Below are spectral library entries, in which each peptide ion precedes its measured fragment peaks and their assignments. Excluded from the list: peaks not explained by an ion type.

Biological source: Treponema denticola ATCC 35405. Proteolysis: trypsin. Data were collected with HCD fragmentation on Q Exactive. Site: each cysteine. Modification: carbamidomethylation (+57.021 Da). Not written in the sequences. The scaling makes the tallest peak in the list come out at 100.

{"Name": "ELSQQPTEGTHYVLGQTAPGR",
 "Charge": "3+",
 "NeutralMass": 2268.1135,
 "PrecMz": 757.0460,
 "msms": [[136.076,12.1,"imm. Y"],[171.113,9.8,"int. LG"],[175.119,19.4,"y1"],[181.097,9.9,"int. PT-H2O"],[198.088,23.9,"int. SQ-H2O"],[199.108,7.5,"int. PT"],[201.124,11.3,"int. LS"],[215.139,100.0,"a2"],[216.098,74.8,"int. SQ"],[225.123,23.3,"b2-H2O"],[239.115,11.6,"int. TH"],[243.134,25.0,"b2"],[257.125,11.6,"int. QQ"],[273.133,7.2,"int. HY-CO"],[301.130,8.4,"int. HY"],[329.193,53.6,"y3"],[344.156,13.0,"int. SQQ"],[400.234,20.5,"y4"],[440.215,11.1,"b4-H2O"],[501.279,21.0,"y5"],[599.820,11.7,"y11²⁺"],[623.277,13.4,"int. PTEGTH"],[629.338,10.6,"y6"],[686.359,69.7,"y7"],[793.901,8.2,"y15²⁺"],[799.443,70.5,"y8"],[833.421,10.1,"y16-H2O²⁺"],[842.427,47.5,"y16²⁺"],[897.949,24.7,"y17-NH3²⁺"],[898.516,57.1,"y9"],[1061.574,58.7,"y10"],[1198.635,29.2,"y11"],[1356.698,15.0,"y13"],[1586.791,7.4,"y15"],[1683.848,9.5,"y16"]]}
Estimated confidence: 0.99

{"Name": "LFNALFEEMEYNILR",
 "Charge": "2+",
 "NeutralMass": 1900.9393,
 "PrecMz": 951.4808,
 "msms": [[120.081,87.1,"imm. F"],[136.076,9.5,"imm. Y"],[157.134,4.9,"int. AL-CO"],[158.093,26.7,"y1-NH3"],[175.119,53.5,"y1"],[185.129,7.8,"int. AL"],[186.088,28.9,"int. NA"],[233.165,78.9,"a2"],[261.090,10.4,"int. EM"],[261.160,63.9,"b2"],[262.119,42.8,"int. FN"],[271.176,19.0,"y2-NH3"],[277.119,13.1,"int. FE"],[278.114,9.1,"int. YN"],[288.203,18.0,"y2"],[299.171,48.4,"int. NAL"],[333.156,47.6,"int. FNA"],[372.123,5.6,"int. EEM-H2O"],[375.203,69.3,"b3"],[390.132,6.6,"int. EEM"],[391.199,5.5,"int. YNI"],[401.286,9.1,"y3"],[406.160,10.5,"int. FEE"],[407.158,6.1,"int. EYN"],[418.245,18.1,"a4"],[429.214,13.0,"b4-NH3"],[446.240,43.0,"b4"],[498.305,8.7,"y4-NH3"],[515.331,17.5,"y4"],[661.371,6.1,"y5-NH3"],[678.394,38.4,"y5"],[807.437,21.5,"y6"],[938.477,39.6,"y7"],[1049.511,7.0,"y8-H2O"],[1067.521,42.8,"y8"],[1178.553,8.5,"y9-H2O"],[1196.563,59.0,"y9"],[1343.632,100.0,"y10"],[1456.716,32.0,"y11"],[1527.754,13.7,"y12"],[1641.801,10.0,"y13"]]}
Estimated confidence: 0.99

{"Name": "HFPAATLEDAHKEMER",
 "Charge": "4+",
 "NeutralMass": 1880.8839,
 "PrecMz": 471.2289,
 "msms": [[120.081,7.8,"imm. F"],[158.093,4.9,"y1-NH3"],[169.097,8.6,"int. PA"],[175.119,33.0,"y1"],[181.109,7.7,"int. AH-CO"],[187.144,27.5,"int. TL-CO"],[197.129,4.0,"int. TL-H2O"],[209.104,16.8,"int. AH"],[215.139,13.8,"int. TL"],[227.066,2.6,"int. ED-H2O"],[240.135,6.5,"int. PAA"],[243.134,4.5,"int. LE"],[245.078,5.1,"int. ED"],[257.140,51.7,"a2"],[266.161,8.6,"int. HK"],[285.135,100.0,"b2"],[304.160,6.2,"y2"],[358.161,5.1,"int. LED"],[415.202,30.9,"y6²⁺"],[435.207,21.3,"y3"],[450.723,11.3,"y7²⁺"],[453.226,32.5,"b4"],[496.267,5.9,"a5"],[508.235,9.0,"y8²⁺"],[524.262,18.5,"b5"],[546.236,6.9,"y4-H2O"],[563.752,22.0,"y9-H2O²⁺"],[564.246,54.5,"y4"],[572.755,13.8,"y9²⁺"],[607.301,9.7,"b6-H2O"],[629.298,4.6,"y10²⁺"],[629.805,4.7,"y10²⁺+i"],[675.313,5.3,"y5-NH3"],[692.341,58.4,"y5"],[829.402,16.5,"y6"],[900.436,11.4,"y7"],[1015.458,9.8,"y8"],[1144.512,6.3,"y9"]]}
Estimated confidence: 0.99